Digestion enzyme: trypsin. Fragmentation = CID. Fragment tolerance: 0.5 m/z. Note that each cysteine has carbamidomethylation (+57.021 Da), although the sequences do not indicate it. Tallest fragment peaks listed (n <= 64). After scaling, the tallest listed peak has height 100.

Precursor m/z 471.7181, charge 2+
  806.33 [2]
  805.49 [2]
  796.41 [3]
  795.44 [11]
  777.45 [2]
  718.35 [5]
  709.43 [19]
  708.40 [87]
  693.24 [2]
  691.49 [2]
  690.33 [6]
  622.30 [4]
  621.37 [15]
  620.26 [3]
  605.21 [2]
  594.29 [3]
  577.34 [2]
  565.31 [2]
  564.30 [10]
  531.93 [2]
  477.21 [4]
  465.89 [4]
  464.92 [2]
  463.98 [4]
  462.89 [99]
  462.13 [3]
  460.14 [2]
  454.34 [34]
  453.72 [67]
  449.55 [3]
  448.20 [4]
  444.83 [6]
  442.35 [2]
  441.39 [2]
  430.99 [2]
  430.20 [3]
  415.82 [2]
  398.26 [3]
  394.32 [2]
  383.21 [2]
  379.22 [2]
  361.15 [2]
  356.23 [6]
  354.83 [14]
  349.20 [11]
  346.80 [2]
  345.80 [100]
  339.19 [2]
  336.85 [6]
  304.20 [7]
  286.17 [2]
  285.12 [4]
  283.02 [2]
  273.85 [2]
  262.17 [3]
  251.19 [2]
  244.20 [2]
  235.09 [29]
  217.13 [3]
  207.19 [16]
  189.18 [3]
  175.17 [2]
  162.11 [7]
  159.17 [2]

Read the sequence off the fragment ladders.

For the precursor at m/z 471.7181 in charge state 2+, the neutral mass is 941.422 Da.

Start at 19.018 (water plus a proton) and follow the y series from the C-terminus:
y2 262.17: +243.15 = a gap that fits D + K/Q, or E + N, or G + W, or R + S (order open)
y3 349.20: +87.03 = S
y4 477.21: +128.01 = K/Q
y5 564.30: +87.09 = S
y6 621.37: +57.07 = G
y7 708.40: +87.03 = S
y8 795.44: +87.04 = S
Gap from the last y ion to MH+: 146.99 = F

b series, read from the N-terminus, starting from a proton (1.007):
b2 235.09: +234.08 = a gap that fits A + Y, or F + S, or H + P, or M(+15.99) + S (order open)
b4 379.22: +144.13 = a gap that fits G + S (order open)
b6 594.29: +215.07 = a gap that fits K/Q + S, or N + T (order open)
Remaining mass between the last b ion and MH+ - H2O: 330.13 = a gap that this step does not resolve

Partial sequence: FSSGS(K/Q)S<243.15>.

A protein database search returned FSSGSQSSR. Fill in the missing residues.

243.15 = SR (calculated 243.133)
Peptide mass: 941.420 Da (calculated).

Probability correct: 0.99
Peak labels: 345.80 y7-H2O++, 462.89 parent-H2O++, 708.40 y7, 235.09 b2, 709.43 y7 iso1, 207.19 a2, 621.37 y6, 354.83 y7++, 349.20 y3, 795.44 y8, 564.30 y5, 304.20 b3-H2O, 690.33 y7-H2O, 622.30 y6 iso1, 477.21 y4, 448.20 b5-H2O, 398.26 y8++, 796.41 y8 iso1, 217.13 b2-H2O, 262.17 y2, 594.29 b6, 379.22 b4, 691.49 y7-H2O iso1, 565.31 y5 iso1